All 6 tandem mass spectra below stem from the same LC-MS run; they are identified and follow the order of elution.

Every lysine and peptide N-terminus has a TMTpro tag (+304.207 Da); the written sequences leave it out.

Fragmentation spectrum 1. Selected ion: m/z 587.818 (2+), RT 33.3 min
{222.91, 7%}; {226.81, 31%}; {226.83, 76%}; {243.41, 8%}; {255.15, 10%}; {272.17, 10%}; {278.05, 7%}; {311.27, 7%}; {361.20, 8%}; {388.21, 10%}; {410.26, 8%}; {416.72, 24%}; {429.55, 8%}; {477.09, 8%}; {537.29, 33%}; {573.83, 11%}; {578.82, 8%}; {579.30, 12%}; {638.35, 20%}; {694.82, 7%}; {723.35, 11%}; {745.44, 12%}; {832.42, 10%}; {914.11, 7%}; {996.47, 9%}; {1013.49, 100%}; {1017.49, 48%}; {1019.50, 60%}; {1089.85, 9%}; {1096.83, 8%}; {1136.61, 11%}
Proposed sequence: FGEHGAPR
How sure: high, 95%
Next best: nothing close
Monoisotopic mass: 1173.6215 Da | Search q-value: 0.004 | Order not shown by the fragments: G2-E3, P7-R8
Fragment matches:
y2-NH3 255.15
y2 272.17
b4²⁺ 388.21
b5²⁺ 416.72
y5 537.29
precursor-NH3²⁺ 579.30
b3 638.35
y7 723.35
b5 832.42

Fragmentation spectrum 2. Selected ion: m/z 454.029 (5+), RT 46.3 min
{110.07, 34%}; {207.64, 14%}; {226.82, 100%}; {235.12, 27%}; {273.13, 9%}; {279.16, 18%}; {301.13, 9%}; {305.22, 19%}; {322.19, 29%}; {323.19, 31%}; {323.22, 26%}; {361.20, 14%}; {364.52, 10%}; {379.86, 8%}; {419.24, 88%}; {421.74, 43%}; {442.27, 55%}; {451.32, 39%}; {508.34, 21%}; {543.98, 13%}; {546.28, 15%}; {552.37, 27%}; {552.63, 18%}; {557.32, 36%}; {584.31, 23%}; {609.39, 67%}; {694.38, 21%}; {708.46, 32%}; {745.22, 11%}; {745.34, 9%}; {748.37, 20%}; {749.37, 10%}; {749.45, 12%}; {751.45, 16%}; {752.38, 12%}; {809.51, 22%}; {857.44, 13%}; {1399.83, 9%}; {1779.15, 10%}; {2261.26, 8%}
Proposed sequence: HIATDM[Oxidation]ADPHYHPVWR
How sure: high, 90%
Next best: nothing close
Monoisotopic mass: 2265.1074 Da | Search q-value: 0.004 | Order not shown by the fragments: I2-D5, M6-D8, P9-H10, P13-V14, W15-R16
Fragment matches:
immonium H 110.07
y4²⁺ 279.16
intact tag 305.22
y2 361.20
y8³⁺ 364.52
b5²⁺ 421.74
b1 442.27
y8²⁺ 546.28
y4 557.32
y5 694.38
y6 857.44

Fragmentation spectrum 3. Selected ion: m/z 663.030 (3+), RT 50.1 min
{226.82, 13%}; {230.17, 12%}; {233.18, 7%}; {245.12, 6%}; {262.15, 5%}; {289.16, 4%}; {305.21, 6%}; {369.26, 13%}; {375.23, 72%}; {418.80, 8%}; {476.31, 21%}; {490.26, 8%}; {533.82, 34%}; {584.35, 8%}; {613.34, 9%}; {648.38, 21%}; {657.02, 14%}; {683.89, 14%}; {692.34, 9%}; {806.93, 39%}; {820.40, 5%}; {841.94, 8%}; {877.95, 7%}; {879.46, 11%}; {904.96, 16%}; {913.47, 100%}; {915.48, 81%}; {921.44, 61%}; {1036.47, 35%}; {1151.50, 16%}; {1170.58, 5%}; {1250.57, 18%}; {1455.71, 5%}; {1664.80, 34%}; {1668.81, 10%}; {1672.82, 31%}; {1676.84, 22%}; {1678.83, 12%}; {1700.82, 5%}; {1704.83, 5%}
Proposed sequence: KVDDTQAMDLSR
How sure: very high, 99%
Next best: nothing close
Monoisotopic mass: 1986.0701 Da | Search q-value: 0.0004 | Order not shown by the fragments: S11-R12
Fragment matches:
y2-NH3 245.12
y2 262.15
intact tag 305.21
b1²⁺ 369.26
y3 375.23
b2²⁺ 418.80
b3²⁺ 476.31
y4 490.26
b4²⁺ 533.82
b5²⁺ 584.35
b6²⁺ 648.38
precursor-H2O³⁺ 657.02
b7²⁺ 683.89
y6 692.34
b9²⁺ 806.93
y7 820.40
y8 921.44
y9 1036.47
y10 1151.50
y11 1250.57

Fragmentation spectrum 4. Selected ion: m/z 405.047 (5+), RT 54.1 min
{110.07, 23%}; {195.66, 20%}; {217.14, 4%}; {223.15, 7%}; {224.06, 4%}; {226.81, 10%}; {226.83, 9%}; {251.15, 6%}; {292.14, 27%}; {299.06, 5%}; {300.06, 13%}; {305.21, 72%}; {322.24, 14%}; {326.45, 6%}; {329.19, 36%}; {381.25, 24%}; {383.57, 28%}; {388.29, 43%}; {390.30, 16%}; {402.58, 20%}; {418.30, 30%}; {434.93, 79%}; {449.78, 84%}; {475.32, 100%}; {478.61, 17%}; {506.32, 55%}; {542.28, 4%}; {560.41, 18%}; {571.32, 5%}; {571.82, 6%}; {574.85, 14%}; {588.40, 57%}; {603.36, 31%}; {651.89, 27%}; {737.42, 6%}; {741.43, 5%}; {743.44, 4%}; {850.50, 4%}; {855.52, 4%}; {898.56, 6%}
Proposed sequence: IGIMPGHIHKPGR
How sure: very high, 99%
Next best: nothing close
Monoisotopic mass: 2020.2014 Da | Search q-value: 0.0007 | Order not shown by the fragments: P11-R13
Fragment matches:
immonium H 110.07
internal HI-CO 223.15
internal HI 251.15
internal PGH 292.14
intact tag 305.21
y3 329.19
y4²⁺ 381.25
y7³⁺ 383.57
a1 390.30
y8³⁺ 402.58
b1 418.30
y9³⁺ 434.93
y5²⁺ 449.78
b2 475.32
y10³⁺ 478.61
y6²⁺ 506.32
internal PGHIH 542.28
a3 560.41
y7²⁺ 574.85
b3 588.40
y8²⁺ 603.36
y9²⁺ 651.89
y5 898.56

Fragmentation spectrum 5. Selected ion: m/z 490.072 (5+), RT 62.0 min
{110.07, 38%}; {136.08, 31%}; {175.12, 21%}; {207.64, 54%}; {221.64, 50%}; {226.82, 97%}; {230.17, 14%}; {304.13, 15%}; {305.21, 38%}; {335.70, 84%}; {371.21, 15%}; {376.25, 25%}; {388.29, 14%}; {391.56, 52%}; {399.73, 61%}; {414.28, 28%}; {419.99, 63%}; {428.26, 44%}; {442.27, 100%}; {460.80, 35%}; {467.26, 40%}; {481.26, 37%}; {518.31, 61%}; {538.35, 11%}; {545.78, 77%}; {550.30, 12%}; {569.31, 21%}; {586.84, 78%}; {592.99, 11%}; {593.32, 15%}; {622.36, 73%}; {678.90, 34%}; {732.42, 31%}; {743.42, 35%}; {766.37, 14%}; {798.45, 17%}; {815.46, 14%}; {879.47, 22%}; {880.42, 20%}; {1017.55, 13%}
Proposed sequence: HLDAGYELAHDIAKER
How sure: very high, 99%
Next best: nothing close
Monoisotopic mass: 2445.3262 Da | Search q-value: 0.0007 | Order not shown by the fragments: L2-D3, I12-E15
Fragment matches:
immonium H 110.07
immonium Y 136.08
y1 175.12
b1²⁺ 221.64
intact tag 305.21
b3²⁺ 335.70
b4²⁺ 371.21
y7³⁺ 391.56
b5²⁺ 399.73
a1 414.28
b1 442.27
y5²⁺ 460.80
b6²⁺ 481.26
y6²⁺ 518.31
b7²⁺ 545.78
y11³⁺ 550.30
y12³⁺ 569.31
y7²⁺ 586.84
y13³⁺ 592.99
y13³⁺ isotope 593.32
y8²⁺ 622.36
y9²⁺ 678.90
y10²⁺ 743.42
b5 798.45

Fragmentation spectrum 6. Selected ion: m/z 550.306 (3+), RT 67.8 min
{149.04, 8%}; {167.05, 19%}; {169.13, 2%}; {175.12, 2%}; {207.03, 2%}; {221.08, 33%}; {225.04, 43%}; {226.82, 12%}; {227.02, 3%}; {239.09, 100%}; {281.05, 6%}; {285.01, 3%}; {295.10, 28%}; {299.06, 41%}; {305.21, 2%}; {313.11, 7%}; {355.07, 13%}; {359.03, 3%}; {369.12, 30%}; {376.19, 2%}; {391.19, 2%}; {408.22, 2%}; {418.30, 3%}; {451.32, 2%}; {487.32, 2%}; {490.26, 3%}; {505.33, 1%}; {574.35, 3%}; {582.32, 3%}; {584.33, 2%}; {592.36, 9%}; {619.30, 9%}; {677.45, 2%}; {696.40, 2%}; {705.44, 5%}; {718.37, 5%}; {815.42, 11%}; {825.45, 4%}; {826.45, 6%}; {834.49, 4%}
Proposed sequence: LSSLEPVEVSER
How sure: high, 90%
Next best: nothing close
Monoisotopic mass: 1647.9004 Da | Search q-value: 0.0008 | Order not shown by the fragments: S10-E11
Fragment matches:
y1 175.12
intact tag 305.21
y3 391.19
y7²⁺ 408.22
b1 418.30
b2-H2O 487.32
y4 490.26
b2 505.33
b3-H2O 574.35
b3 592.36
y5 619.30
a4 677.45
b4 705.44
y6 718.37
y7 815.42
b5 834.49

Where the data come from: The sample is from Bdellovibrio bacteriovorus HD100. Experimental condition: strain: HD100 and K-12 MG1655; material: cell pellet; genotype: wild type; medium: Ca/HEPES buffer. Protease for the digest: trypsin. The instrument was Orbitrap Fusion Lumos.